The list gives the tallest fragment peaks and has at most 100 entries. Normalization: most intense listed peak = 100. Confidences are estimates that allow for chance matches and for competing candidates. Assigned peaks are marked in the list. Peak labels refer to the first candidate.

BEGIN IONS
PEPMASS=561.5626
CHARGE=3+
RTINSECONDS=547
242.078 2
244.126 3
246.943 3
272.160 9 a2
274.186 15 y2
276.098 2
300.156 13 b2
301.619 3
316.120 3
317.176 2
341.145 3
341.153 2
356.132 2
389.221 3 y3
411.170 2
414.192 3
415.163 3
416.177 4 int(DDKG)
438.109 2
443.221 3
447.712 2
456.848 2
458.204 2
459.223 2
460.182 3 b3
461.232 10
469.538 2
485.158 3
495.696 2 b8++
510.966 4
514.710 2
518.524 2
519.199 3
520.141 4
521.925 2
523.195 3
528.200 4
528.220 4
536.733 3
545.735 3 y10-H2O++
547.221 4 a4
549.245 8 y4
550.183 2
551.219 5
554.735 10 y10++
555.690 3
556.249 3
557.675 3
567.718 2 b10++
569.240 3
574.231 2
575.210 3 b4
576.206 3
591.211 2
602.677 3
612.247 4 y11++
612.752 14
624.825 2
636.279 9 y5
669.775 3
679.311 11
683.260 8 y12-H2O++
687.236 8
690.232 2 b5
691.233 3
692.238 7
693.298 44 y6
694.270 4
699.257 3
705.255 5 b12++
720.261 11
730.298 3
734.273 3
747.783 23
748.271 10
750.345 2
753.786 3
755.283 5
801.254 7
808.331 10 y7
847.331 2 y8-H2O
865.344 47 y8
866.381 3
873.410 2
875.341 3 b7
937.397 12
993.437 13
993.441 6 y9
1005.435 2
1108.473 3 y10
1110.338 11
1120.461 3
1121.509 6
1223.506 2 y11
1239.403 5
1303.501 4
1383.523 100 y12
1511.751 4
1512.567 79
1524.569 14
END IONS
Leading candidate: IE[Carbamidomethyl]C[Carbamidomethyl]DDKGDGSC[Carbamidomethyl]DVR
Est. probability: 45%
Runners-up: [Carbamidomethyl]-IEC[Carbamidomethyl]DDKGDGSC[Carbamidomethyl]DVR (prob. 40%); something unlisted (prob. 15%)
Same sequence; the site is what is uncertain.
Neutral mass: 1681.666 Da

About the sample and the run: Organism: Mus musculus. The sample: material: bone marrow myeloma cells; treatment: immunoprecipitation with anti-YBX1 antibody; extract: YBX1 immunoprecipitate, in-gel trypsin digest. The peptides come from proteins digested with trypsin. Mass spectrometer Q Exactive HF, fragmentation CID.